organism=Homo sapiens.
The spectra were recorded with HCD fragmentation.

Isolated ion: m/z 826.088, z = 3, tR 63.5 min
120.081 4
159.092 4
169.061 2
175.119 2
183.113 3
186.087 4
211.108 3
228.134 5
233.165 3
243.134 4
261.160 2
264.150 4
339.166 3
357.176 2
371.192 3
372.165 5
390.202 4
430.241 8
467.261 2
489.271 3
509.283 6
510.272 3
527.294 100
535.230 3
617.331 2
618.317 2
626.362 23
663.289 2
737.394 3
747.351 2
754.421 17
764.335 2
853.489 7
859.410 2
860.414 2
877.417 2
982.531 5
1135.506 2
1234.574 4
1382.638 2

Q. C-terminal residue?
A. Arginine (R)

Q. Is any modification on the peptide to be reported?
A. The answer is no.

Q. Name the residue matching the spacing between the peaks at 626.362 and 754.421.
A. Delta = 128.059; match: glutamine (Q) (residue mass 128.059).

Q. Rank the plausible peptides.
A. GQWYQTLEEVFIEVQVPPGTR
P(correct): 0.99
Also possible: none

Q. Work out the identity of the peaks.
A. 120.081 immonium F, 159.092 immonium W, 169.061 b2-17, 175.119 y1, 186.087 b2, 228.134 internal VQ, 233.165 internal FI-28, 243.134 internal LE, 261.160 internal FI, 264.150 y5^2+, 339.166 internal EVQ-18, 357.176 internal EVQ, 372.165 b3, 390.202 internal FIE, 430.241 y4, 489.271 internal EVFI, 509.283 y5-18, 510.272 y5-17, 527.294 y5, 535.230 b4, 626.362 y6, 663.289 b5, 737.394 y7-17, 754.421 y7, 764.335 b6, 853.489 y8, 859.410 b7-18, 877.417 b7, 982.531 y9, 1135.506 b9, 1234.574 b10

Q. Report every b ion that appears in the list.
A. b2, b3, b4, b5, b6, b7, b9 and b10.

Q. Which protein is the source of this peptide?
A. NudC domain-containing protein 2 (NUDCD2, Q8WVJ2), residues 19 to 39.

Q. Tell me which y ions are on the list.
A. y1, y4, y5, y6, y7, y8 and y9.